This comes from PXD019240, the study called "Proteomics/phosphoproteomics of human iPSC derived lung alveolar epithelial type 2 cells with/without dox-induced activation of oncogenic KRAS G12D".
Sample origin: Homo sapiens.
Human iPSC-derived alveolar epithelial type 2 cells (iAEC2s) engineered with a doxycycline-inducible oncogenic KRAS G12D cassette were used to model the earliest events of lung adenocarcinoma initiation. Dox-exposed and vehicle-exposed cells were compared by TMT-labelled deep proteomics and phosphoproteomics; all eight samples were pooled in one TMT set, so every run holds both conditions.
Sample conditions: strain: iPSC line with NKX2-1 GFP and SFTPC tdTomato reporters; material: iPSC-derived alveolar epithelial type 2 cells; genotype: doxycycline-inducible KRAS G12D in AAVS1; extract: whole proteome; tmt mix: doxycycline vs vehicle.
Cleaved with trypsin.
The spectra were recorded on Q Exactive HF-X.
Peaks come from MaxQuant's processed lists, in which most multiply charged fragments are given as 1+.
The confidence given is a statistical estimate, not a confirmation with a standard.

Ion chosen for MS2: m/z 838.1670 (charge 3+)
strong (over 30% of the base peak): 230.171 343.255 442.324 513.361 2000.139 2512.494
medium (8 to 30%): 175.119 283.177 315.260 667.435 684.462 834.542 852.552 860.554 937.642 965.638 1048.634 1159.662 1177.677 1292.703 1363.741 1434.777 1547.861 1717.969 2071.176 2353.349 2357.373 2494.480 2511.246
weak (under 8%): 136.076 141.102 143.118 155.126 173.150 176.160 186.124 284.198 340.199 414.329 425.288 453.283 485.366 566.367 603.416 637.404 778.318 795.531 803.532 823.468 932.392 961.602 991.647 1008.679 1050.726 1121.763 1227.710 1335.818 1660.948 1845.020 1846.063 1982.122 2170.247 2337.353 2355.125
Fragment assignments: {"175.119": "y1", "603.416": "y3", "803.532": "y5", "860.554": "y6", "961.602": "y7", "1048.634": "y8", "1177.677": "y9", "1292.703": "y10", "1363.741": "y11", "1434.777": "y12", "1547.861": "y13", "1660.948": "y14", "1717.969": "y15", "284.198": "b3", "795.531": "b6", "852.552": "b7", "965.638": "b8", "1335.818": "b12", "1159.662": "y9-H2O", "834.542": "b7-H2O", "937.642": "a8", "2512.494": "precursor", "230.171": "whole tag"}
Hits:
1) IVAPGK[+229.1629]GILAADESTGSIAK[+229.1629]R, 99%
Modifications: a TMT 6/10/11-plex tag on K6 and a TMT 6/10/11-plex tag on K20
Molecular formula: C105[13C]8H196N28[15N]2O33
Calculated mass: 2511.4790 Da
Mass error: +0.1 ppm
Share of listed intensity explained: 47%
Protein match: Fructose-bisphosphate aldolase A (ALDOA, P04075)
Location: 23-43
Taxon: Homo sapiens
Measured neutral mass: 2511.479 Da
Order not fixed by the main ion series: I1-A3, P4-K6, S17-I18, A19-K20